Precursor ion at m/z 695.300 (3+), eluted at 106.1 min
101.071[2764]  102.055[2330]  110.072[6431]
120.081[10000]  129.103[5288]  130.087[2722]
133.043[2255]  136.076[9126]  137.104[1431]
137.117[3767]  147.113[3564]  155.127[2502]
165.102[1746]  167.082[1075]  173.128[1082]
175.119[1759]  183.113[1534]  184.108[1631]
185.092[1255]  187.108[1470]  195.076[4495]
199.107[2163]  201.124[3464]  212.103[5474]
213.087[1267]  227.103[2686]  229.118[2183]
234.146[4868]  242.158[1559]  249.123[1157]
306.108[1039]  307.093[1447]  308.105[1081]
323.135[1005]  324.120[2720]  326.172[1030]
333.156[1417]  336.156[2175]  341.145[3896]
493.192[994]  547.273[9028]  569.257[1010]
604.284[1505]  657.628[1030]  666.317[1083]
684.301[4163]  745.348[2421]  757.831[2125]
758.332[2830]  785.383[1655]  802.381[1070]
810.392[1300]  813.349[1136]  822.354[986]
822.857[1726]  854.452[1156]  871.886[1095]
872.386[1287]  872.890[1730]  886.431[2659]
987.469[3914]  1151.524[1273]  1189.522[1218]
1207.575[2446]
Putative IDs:
1) NPEVEFC[Carbamidomethyl]GYTTTHPSESK via the M+1 peak, 90%
Modifications: carbamidomethylation on C7
Formula: C89H131N23O33S
Share of listed intensity explained: 74%
Bonds covered: 12 of 17
Protein: DNA-directed RNA polymerases I and III subunit RPAC2 (POLR1D, P0DPB6)
Taxon: Homo sapiens
Order taken from the database: N1-P2, G8-Y9, T12-H13, P14-E16
Ions assigned: 102.055 (immonium E); 110.072 (immonium H); 120.081 (immonium F); 129.103 (y1-H2O); 130.087 (y1-NH3); 133.043 (immonium C(cam)); 136.076 (immonium Y); 147.113 (y1); 167.082 (internal-PS-H2O); 184.108 (a2); 185.092 (internal-PS); 195.076 (b2-NH3); 199.107 (internal-PE-CO); 201.124 (internal-EV-CO); 212.103 (b2); 227.103 (internal-PE); 229.118 (internal-EV); 234.146 (y2); 308.105 (internal-FC[Carbamidomethyl]); 323.135 (b3-H2O); 324.120 (b3-NH3); 326.172 (internal-PEV); 341.145 (b3); 547.273 (y5); 569.257 (b5); 604.284 (y11 2+); 666.317 (y6-H2O); 684.301 (y12 2+); 757.831 (y13 2+); 758.332 (y13 2+ isotope); 785.383 (y7); 813.349 (y14-H2O 2+); 822.354 (y14 2+); 822.857 (y14 2+ isotope); 871.886 (y15 2+); 872.386 (y15 2+ isotope); 872.890 (y15 2+ 2nd isotope); 886.431 (y8); 987.469 (y9)

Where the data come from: Organism: Homo sapiens. The sample: material: formalin-fixed paraffin-embedded tumor tissue; clinical group: diffuse large B-cell lymphoma; mixed: patient tumor and super-SILAC cell line standard; extract: tryptic peptides, strong anion exchange fractionation. Proteins were digested with trypsin. Fragmentation was carried out by HCD.